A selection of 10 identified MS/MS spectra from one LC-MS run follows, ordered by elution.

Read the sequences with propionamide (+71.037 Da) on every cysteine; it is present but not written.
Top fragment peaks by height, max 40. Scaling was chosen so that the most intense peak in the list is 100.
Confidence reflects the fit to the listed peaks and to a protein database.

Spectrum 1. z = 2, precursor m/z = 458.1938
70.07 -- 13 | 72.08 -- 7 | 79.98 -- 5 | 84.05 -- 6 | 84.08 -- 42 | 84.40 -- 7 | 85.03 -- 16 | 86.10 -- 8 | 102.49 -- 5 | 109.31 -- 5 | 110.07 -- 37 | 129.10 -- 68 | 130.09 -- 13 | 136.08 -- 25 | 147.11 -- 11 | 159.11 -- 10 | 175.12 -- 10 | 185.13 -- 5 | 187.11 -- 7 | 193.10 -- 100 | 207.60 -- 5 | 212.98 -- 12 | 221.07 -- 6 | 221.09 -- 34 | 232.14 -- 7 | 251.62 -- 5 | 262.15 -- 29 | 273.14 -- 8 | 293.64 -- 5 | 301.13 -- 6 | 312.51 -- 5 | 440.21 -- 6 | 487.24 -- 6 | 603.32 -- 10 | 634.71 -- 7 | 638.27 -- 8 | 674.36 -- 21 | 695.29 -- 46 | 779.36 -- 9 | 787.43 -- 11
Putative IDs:
  GYGSSSDSR | 0.95
Assignments:
mz,ion
136.08,immonium Y
175.12,y(1)
193.10,a(2)
221.09,b(2)
262.15,y(2)
638.27,y(6)
695.29,y(7)

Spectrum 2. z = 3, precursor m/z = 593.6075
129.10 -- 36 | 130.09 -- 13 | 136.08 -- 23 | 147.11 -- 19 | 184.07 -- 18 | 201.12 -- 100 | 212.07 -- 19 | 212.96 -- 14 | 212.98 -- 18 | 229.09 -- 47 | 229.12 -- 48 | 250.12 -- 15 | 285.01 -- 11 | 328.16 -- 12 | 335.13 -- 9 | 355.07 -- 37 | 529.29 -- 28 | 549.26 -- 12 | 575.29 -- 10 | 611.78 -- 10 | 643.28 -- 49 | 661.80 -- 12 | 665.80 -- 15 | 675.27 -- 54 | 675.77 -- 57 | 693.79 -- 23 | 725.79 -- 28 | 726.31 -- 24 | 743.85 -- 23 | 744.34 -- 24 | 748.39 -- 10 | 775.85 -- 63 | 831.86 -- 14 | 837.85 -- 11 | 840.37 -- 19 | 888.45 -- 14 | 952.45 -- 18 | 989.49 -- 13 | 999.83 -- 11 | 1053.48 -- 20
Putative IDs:
  VEGYNYTGM(ox)GNSTNKK | 0.90
Assignments:
mz,ion
129.10,y(1)-H2O
130.09,y(1)-NH3
136.08,immonium Y
147.11,y(1)
201.12,a(2)
229.12,b(2)
335.13,internal GYN
665.80,y(12) 2+
726.31,b(6)
743.85,y(14)-CH4SO 2+
748.39,y(7)
775.85,y(14) 2+
831.86,y(15)-NH3 2+
840.37,y(15) 2+
888.45,y(9)-CH4SO
952.45,y(9)
1053.48,y(10)

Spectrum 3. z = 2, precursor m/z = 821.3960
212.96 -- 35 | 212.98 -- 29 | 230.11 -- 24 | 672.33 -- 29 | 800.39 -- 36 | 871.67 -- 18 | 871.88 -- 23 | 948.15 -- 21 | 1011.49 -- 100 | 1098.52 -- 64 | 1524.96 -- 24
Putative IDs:
  TQGSGLSPNGAGEGQGPK | 0.90
Assignments:
mz,ion
230.11,b(2)
672.33,y(7)
800.39,y(9)
1011.49,y(11)
1098.52,y(12)

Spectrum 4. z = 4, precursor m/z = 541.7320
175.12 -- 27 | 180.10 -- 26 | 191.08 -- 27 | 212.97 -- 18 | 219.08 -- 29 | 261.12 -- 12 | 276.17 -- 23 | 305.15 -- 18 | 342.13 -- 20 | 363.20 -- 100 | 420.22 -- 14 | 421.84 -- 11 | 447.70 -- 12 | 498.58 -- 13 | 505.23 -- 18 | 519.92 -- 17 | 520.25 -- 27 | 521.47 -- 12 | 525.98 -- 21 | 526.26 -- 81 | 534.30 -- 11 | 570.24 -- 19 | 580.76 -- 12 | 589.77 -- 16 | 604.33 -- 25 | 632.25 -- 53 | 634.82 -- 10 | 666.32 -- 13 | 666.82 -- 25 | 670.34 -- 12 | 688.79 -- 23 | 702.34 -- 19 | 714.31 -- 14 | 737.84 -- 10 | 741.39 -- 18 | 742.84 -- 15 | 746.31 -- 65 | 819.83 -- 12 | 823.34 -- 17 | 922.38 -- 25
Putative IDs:
  LM(ox)DHGQSHPEDIDM(ox)YSTR | 0.99
Assignments:
mz,ion
175.12,y(1)
261.12,b(2)
276.17,y(2)
342.13,internal PED
363.20,y(3)
421.84,b(11) 3+
526.26,y(4)
570.24,b(5)
632.25,b(11) 2+
688.79,b(12) 2+
746.31,b(13) 2+
819.83,b(14) 2+
922.38,b(8)

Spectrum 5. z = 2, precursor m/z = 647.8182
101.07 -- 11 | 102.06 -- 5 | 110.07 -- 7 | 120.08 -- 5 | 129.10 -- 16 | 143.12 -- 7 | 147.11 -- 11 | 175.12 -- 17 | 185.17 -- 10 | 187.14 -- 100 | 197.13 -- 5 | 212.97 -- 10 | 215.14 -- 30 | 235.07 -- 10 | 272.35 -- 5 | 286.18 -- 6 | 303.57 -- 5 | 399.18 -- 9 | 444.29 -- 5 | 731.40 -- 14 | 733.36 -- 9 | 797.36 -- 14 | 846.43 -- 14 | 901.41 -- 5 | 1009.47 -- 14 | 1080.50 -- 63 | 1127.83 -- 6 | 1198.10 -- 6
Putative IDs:
  TLALECPFCR | 0.90
Assignments:
mz,ion
102.06,immonium E
120.08,immonium F
175.12,y(1)
187.14,a(2)
197.13,b(2)-H2O
215.14,b(2)
286.18,b(3)
1009.47,y(7)
1080.50,y(8)

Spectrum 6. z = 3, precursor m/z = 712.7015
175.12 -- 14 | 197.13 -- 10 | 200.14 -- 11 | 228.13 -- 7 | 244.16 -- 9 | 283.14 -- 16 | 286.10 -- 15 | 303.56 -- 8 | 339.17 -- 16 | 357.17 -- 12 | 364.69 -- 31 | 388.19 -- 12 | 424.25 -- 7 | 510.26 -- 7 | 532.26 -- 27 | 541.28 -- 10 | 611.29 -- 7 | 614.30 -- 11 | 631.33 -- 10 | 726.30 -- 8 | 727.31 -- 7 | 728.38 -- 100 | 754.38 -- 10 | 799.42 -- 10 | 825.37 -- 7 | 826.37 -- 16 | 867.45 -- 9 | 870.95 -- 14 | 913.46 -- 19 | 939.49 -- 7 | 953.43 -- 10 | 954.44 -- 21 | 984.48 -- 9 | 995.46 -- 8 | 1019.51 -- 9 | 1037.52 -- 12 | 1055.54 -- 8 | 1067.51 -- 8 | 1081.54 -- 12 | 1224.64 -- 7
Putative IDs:
  DSTLSLHLSTPANAPVGHYR | 0.90
Assignments:
mz,ion
175.12,y(1)
197.13,internal PV
283.14,internal PAN
286.10,b(3)-H2O
357.17,internal STPA
364.69,y(6) 2+
532.26,y(4)
541.28,y(10) 2+
614.30,y(5)-NH3
631.33,y(5)
728.38,y(6)
799.42,y(7)
867.45,b(8)
913.46,y(8)
1037.52,b(10)-H2O
1055.54,b(10)
1081.54,y(10)

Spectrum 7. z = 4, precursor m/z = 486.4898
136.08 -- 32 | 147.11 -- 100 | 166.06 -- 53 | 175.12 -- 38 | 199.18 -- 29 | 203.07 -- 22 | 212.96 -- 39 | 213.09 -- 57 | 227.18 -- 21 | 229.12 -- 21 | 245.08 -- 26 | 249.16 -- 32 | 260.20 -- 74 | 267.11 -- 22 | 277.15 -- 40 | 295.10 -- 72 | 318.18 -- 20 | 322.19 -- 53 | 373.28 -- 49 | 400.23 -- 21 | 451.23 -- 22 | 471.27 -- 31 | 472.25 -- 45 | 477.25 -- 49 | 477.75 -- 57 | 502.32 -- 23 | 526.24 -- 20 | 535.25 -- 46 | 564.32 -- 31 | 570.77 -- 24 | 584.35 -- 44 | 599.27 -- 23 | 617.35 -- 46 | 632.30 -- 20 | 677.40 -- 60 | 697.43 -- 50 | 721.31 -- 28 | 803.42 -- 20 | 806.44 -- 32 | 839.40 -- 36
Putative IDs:
  DSLHEKFPDAGEDELLK | 0.99
Assignments:
mz,ion
147.11,y(1)
203.07,b(2)
260.20,y(2)
373.28,y(3)
502.32,y(4)
526.24,b(9)-H2O 2+
535.25,b(9) 2+
570.77,b(10) 2+
599.27,b(11) 2+
617.35,y(5)
721.31,b(13) 2+
803.42,y(7)
839.40,b(7)-H2O

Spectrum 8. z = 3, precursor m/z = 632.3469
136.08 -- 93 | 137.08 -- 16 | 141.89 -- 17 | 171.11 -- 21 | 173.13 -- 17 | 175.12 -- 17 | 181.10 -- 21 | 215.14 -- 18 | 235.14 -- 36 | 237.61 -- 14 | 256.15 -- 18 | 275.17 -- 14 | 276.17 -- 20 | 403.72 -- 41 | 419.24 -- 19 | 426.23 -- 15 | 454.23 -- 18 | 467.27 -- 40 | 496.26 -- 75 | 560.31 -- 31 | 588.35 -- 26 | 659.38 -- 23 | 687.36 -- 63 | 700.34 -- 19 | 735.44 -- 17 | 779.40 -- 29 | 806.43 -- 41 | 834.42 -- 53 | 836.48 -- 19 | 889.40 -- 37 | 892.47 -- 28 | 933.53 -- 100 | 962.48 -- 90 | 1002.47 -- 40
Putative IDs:
  YVRPGGGFQPTFTLVQK | 0.90
Assignments:
mz,ion
136.08,immonium Y
137.08,immonium Y iso1
215.14,internal TL
235.14,a(2)
275.17,y(2)
419.24,b(3)
467.27,y(8) 2+
560.31,internal PTFTL
659.38,internal PTFTLV
687.36,b(7)
735.44,y(6)
806.43,a(8)
834.42,b(8)
836.48,y(7)
933.53,y(8)
962.48,b(9)

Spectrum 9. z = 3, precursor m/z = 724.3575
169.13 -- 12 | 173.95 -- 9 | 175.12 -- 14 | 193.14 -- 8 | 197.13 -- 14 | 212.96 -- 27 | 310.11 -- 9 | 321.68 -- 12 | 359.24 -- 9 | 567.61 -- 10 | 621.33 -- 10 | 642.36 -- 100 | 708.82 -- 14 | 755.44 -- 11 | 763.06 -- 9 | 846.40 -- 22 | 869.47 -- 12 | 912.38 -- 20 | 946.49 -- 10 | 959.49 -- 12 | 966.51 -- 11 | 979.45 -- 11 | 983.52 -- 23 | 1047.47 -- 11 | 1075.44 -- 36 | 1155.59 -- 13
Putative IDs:
  DGHLLM(ox)DGGYINNLPADIAR | 0.90
Assignments:
mz,ion
175.12,y(1)
310.11,b(3)
321.68,y(6) 2+
359.24,y(3)
621.33,y(11)-H2O 2+
642.36,y(6)
708.82,b(13) 2+
755.44,y(7)
869.47,y(8)
912.38,b(9)
966.51,y(9)-NH3
983.52,y(9)
1075.44,b(10)

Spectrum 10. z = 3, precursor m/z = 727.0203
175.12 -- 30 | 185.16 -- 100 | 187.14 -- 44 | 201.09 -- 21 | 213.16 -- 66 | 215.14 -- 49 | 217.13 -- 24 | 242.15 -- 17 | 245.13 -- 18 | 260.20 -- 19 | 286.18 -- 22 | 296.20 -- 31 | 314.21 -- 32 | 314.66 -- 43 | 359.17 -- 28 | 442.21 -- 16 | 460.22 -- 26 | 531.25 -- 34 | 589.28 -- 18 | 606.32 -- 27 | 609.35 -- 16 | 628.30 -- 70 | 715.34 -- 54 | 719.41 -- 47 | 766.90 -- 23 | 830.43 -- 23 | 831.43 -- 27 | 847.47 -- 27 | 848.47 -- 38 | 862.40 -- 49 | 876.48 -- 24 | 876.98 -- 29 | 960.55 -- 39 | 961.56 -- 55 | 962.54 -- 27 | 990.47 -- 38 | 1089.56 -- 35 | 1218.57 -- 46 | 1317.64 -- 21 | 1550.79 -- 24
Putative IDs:
  YGGLHFSDLVEVFSPPGSDR | 0.90
Assignments:
mz,ion
175.12,y(1)
314.66,y(6) 2+
359.17,y(3)-H2O
531.25,y(5)
628.30,y(6)
715.34,y(7)
862.40,y(8)
990.47,b(9)
1218.57,b(11)
1317.64,b(12)

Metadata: Species of origin: Bos taurus. Conditions of this sample: strain: German Holstein; material: kidney cortex and medulla; medium: total mixed ration, 15% crude protein. Enzymatic digestion was performed using trypsin. The mass spectrometer used for acquisition was Q Exactive HF.